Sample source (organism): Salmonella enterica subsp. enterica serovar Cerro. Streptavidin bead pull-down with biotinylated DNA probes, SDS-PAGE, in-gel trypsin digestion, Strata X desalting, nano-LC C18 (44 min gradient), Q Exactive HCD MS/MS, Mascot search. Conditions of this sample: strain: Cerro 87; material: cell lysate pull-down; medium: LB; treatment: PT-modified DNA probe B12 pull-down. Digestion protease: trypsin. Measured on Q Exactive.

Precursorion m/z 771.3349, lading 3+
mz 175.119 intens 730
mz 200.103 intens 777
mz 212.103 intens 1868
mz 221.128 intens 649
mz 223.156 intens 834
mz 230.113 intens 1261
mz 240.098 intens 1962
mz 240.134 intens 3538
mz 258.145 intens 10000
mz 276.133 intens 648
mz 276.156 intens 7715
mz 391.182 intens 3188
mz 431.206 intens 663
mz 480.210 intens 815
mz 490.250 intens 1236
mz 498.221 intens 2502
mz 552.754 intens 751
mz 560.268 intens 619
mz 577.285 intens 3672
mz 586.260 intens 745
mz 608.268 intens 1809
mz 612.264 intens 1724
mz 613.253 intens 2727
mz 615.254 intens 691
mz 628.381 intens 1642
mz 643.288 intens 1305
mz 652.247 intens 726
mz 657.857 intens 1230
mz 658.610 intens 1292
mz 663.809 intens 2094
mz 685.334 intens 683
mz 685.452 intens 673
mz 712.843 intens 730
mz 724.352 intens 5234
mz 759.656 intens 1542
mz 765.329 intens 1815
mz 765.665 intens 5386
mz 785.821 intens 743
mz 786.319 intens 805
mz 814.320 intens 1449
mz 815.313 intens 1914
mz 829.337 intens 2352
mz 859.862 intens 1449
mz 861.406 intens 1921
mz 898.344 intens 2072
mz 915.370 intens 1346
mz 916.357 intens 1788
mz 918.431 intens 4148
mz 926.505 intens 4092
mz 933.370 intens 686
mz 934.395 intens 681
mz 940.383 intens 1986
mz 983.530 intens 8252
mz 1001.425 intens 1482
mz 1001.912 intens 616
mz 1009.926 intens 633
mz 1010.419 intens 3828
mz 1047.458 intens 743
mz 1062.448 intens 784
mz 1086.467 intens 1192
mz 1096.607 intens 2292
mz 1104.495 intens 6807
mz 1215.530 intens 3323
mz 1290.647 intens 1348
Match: QEKEDSDTFQGEGHFSVDEK, firm, 99%
Modified residues: none
Elemental formula: C97H142N26O40
Precursor mass error: -2.1 ppm
Intensity explained: 64%
Bonds covered: 10 of 19
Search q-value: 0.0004
Order not shown by the fragments: Q1-T8, F9-Q10, E19-K20
Peak identities:
230.113,a2
240.098,b2-H2O
258.145,y2-H2O
276.133,FQ internal
276.156,y2
391.182,y3
431.206,y7 2+
490.250,y4
498.221,b4-NH3
552.754,y10 2+
577.285,y5
608.268,y11-NH3 2+
612.264,b5-H2O
613.253,b5-NH3
724.352,y6
765.329,precursor-H2O 3+
765.665,precursor-NH3 3+
785.821,b14-H2O 2+
786.319,b14-NH3 2+
814.320,b7-H2O
815.313,b7-NH3
859.862,b15-NH3 2+
861.406,y7
915.370,b8-H2O
916.357,b8-NH3
918.431,y8
933.370,b8
1009.926,b18-H2O 2+
1010.419,b18-NH3 2+
1047.458,y9
1062.448,b9-H2O
1086.467,y10-H2O
1104.495,y10
1215.530,y11-NH3